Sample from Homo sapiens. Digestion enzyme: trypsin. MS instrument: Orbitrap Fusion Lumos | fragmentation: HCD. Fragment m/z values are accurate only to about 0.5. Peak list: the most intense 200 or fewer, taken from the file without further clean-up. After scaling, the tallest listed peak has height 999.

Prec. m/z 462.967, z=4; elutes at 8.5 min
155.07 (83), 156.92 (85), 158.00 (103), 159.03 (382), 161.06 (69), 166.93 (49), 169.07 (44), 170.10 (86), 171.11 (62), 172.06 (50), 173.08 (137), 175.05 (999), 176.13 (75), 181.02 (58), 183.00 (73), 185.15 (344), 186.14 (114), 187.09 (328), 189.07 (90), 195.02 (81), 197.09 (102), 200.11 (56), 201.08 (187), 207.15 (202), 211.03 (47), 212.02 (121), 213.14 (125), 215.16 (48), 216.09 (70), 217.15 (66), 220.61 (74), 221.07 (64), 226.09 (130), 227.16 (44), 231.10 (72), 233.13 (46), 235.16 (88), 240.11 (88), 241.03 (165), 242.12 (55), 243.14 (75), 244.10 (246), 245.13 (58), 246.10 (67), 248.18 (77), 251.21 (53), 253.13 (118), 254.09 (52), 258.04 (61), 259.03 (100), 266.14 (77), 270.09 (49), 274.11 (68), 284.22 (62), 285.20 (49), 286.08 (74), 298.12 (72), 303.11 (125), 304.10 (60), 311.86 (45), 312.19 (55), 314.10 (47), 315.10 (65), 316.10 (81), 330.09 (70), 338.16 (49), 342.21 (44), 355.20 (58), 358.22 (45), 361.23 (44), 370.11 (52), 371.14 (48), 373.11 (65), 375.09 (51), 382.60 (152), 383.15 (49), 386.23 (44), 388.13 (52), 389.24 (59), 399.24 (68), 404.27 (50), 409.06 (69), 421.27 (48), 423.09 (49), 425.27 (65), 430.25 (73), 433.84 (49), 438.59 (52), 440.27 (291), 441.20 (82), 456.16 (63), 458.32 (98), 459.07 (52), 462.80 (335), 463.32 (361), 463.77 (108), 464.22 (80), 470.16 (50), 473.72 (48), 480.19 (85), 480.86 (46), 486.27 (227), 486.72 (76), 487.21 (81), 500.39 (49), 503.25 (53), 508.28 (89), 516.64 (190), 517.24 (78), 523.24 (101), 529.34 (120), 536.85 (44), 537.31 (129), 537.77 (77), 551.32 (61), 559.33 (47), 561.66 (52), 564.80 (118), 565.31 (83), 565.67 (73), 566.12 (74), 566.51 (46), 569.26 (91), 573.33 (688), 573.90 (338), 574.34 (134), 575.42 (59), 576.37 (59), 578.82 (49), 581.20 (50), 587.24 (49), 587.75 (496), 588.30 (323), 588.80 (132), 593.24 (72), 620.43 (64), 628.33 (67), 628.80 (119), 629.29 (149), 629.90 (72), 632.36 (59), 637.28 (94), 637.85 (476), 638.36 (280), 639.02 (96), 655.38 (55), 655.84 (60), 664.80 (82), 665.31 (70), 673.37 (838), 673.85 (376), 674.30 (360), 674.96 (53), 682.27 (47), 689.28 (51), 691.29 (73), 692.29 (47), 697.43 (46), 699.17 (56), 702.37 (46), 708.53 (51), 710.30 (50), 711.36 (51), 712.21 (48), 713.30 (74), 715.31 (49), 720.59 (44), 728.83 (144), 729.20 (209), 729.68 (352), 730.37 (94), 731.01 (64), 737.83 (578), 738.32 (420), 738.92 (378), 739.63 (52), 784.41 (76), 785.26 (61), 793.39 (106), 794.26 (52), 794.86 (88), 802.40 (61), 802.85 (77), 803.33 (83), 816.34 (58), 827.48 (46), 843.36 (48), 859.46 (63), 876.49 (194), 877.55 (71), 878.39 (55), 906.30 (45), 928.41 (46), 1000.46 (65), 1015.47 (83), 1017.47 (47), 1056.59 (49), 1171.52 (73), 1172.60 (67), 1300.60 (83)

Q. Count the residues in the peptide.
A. 15 amino acid residues.

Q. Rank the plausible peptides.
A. MGGEEAEIRFC[+57.0215]EHKR
Reliability: 99%

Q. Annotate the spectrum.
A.
y_1 +R 175.05
y_2 +K 303.11
y_3 +H 440.27
y_4 +E 569.26
y_5 +C[+57.0215] 729.20
y_6 +F 876.49
y_8(2+) +IR 573.33
y_9(2+) +E 637.85
y_10(2+) +A 673.37
y_11(2+) +E 737.83
b_2 +MG 189.07
b_3 +G 246.10
b_4 +E 375.09
y_1-NH3 158.00
y_7(2+) or b_13(3+) 516.64
y_3 13C 441.20
y_6 13C 877.55

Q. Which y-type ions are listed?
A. y1, y2, y3, y4, y5, y6, y8, y9, y10 and y11.

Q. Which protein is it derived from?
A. ATP-dependent RNA helicase A (DHX9, Q08211), residues 930 to 944.